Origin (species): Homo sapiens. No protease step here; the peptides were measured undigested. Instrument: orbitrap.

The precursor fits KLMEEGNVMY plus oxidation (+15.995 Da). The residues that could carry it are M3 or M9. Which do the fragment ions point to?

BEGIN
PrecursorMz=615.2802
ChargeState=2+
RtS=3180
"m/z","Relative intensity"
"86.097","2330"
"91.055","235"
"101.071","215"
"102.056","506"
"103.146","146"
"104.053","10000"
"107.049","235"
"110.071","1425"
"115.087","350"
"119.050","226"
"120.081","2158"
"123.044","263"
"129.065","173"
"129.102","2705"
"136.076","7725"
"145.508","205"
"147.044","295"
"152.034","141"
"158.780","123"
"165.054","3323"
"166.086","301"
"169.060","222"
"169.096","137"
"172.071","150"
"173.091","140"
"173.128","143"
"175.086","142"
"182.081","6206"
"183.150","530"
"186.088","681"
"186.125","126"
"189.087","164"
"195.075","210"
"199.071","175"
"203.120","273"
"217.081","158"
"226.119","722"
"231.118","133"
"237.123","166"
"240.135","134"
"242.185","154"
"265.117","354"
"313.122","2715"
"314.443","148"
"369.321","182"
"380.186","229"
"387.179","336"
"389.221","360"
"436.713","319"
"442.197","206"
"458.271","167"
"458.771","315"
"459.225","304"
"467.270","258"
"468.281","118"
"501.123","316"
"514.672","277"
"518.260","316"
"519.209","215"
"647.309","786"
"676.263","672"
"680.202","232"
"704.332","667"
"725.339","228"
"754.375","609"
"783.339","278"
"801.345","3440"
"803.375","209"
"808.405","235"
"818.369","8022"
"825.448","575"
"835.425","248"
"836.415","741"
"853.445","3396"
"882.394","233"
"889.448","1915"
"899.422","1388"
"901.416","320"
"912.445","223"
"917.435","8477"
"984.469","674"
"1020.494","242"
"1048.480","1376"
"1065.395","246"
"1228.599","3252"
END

Site: M3. Peptide: KLM(+15.99)EEGNVMY. The evidence from y2 at 313.122, b7 at 818.369 and b8 at 917.435 fits M3 and not M9.

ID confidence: firm, 99%
Assignments: imm. M at 104.05 | b8 at 917.44 | b7 at 818.37 | imm. Y at 136.08 | y1 at 182.08 | b7-NH3 at 801.35 | b8-CH4SO at 853.45 | y2 at 313.12 | imm. L/I at 86.10 | a8 at 889.45 | b8-H2O at 899.42 | b9 at 1048.48 | b5 at 647.31 | b6 at 704.33 | b7-CH4SO at 754.38 | imm. E at 102.06 | b3 at 389.22 | b4 at 518.26 | b8 2+ at 459.23 | internal VM-CO at 203.12 | internal LM(+15.99)EE at 519.21 | b2 at 242.19 | internal GN at 172.07 | internal VM at 231.12